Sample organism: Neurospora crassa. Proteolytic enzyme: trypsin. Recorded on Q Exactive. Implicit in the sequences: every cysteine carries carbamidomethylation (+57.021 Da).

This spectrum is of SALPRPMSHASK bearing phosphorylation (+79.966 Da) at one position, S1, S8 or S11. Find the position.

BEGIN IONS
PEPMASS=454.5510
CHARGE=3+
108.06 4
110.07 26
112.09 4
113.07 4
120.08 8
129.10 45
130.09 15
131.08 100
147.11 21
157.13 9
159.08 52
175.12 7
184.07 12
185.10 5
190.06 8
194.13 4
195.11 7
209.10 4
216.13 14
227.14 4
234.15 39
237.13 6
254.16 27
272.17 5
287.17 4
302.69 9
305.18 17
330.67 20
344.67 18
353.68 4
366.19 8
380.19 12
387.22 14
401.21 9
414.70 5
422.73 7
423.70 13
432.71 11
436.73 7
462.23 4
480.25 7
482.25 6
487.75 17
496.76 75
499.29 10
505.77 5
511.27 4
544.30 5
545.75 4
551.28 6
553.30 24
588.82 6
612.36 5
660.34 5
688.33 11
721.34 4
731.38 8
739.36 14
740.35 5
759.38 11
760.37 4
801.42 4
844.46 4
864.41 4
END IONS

Take y2 at 234.15 and y3 at 305.18: this evidence fits S8 and not S11. Placement on S8 fits b2 at 159.08 and y9 2+ at 545.75; placement on S1 does not. site: S8 | peptide: SALPRPMS(ph)HASK.

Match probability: 99%
Peak annotations: [(147.11, "y1"), (234.15, "y2"), (305.18, "y3"), (545.75, "y9 2+"), (159.08, "b2"), (129.10, "y1-H2O"), (130.09, "y1-NH3"), (216.13, "y2-H2O"), (287.17, "y3-H2O"), (511.27, "y5-H3PO4"), (739.36, "y7-H3PO4"), (496.76, "y9-H3PO4 2+"), (553.30, "y10-H3PO4 2+"), (588.82, "y11-H3PO4 2+"), (480.25, "b9-H3PO4 2+"), (131.08, "a2"), (209.10, "HA internal"), (254.16, "PR internal"), (482.25, "PRPM internal"), (110.07, "imm(H)"), (112.09, "imm(R-NH3)")]